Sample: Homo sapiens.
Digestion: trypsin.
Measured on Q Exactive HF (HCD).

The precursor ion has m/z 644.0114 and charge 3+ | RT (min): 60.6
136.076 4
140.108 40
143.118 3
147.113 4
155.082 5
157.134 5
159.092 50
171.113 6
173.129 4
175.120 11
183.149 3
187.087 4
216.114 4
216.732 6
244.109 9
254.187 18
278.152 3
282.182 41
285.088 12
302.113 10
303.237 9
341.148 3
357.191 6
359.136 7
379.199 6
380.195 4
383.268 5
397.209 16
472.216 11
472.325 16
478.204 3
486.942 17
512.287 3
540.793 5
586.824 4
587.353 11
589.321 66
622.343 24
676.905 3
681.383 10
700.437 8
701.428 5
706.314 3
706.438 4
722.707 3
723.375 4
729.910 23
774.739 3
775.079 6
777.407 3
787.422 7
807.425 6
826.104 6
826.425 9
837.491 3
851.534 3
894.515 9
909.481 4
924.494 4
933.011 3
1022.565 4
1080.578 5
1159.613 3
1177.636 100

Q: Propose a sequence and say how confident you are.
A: LGWDPK(prop)PGEGHLDALLR (prob. 90%)

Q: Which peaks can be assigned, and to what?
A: 143.118: a2 | 155.082: internal PG | 159.092: immonium W | 171.113: b2 | 175.120: y1 | 216.114: internal GW-CO | 244.109: internal GW | 254.187: internal PK(prop)-CO | 282.182: internal PK(prop) | 302.113: internal WD | 341.148: internal PGEG | 357.191: b3 | 359.136: internal GWD | 397.209: internal DPK(prop) | 472.216: b4 | 472.325: y4 | 478.204: internal PGEGH | 512.287: y9^2 | 540.793: y10^2 | 587.353: y5 | 589.321: y11^2 | 681.383: y12^2 | 700.437: y6 | 729.910: y13^2 | 787.422: y14^2 | 837.491: y7 | 894.515: y8 | 1080.578: y10 | 1159.613: y11-H2O | 1177.636: y11

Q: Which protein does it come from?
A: Puromycin-sensitive aminopeptidase (NPEPPS, P55786), residues 690 to 706.

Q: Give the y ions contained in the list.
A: y1, y4, y5, y6, y7, y8, y9, y10, y11, y12, y13 and y14.

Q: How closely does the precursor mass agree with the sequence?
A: Calculated m/z 644.0109 implies an error of +0.8 ppm.

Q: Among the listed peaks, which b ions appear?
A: b2, b3 and b4.